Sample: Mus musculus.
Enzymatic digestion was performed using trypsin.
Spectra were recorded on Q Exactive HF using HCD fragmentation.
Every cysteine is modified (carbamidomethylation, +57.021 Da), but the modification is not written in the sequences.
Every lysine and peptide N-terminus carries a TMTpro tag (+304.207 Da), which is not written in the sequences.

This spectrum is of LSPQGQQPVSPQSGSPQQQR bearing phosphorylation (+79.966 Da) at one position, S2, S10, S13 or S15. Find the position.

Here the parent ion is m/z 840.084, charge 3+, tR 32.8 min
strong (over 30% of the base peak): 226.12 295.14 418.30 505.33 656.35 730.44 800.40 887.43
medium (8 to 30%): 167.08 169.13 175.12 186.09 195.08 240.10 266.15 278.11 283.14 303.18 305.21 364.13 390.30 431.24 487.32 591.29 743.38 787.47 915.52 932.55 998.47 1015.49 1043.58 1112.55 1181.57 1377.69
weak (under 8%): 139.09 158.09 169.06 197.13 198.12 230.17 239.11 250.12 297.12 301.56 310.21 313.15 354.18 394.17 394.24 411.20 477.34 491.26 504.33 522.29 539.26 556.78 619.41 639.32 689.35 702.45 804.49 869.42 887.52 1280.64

The site turns out to be S10: LSPQGQQPVS[Phospho]PQSGSPQQQR. Checked against y8 at 887.43, y9 at 1015.49 and y10 at 1112.55: S10 fits, no fit for S13. The assignment to S10 agrees with y7 at 800.40, y8 at 887.43 and y10 at 1112.55, while the assignment to S15 does not. The modification must be on S10, not on S2, to fit b2 at 505.33, b4 at 730.44 and b6 at 915.52.

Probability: 0.99
Annotation: y1-NH3 at 158.09, int PV-CO at 169.13, y1 at 175.12, int QG at 186.09, int PV at 197.13, int PQ-CO at 198.12, int PQ at 226.12, int PQG at 283.14, int SPQ-H2O at 295.14, y2 at 303.18, whole tag at 305.21, int SPQ at 313.15, int QQP at 354.18, int PVS[Phospho] at 364.13, a1 at 390.30, int PQGQ at 411.20, b1 at 418.30, y3 at 431.24, a2 at 477.34, b2-H2O at 487.32, b2 at 505.33, int PQGQQ at 539.26, y10^2 at 556.78, y11-H3PO4^2 at 591.29, y5-NH3 at 639.32, y5 at 656.35, y13-H3PO4^2 at 689.35, a4 at 702.45, b4 at 730.44, y6 at 743.38, b5 at 787.47, y7 at 800.40, y8-H2O at 869.42, y8 at 887.43, b6 at 915.52, y9-NH3 at 998.47, y9 at 1015.49, b7 at 1043.58, y10 at 1112.55, y11-H3PO4 at 1181.57, y12-H3PO4 at 1280.64, y13-H3PO4 at 1377.69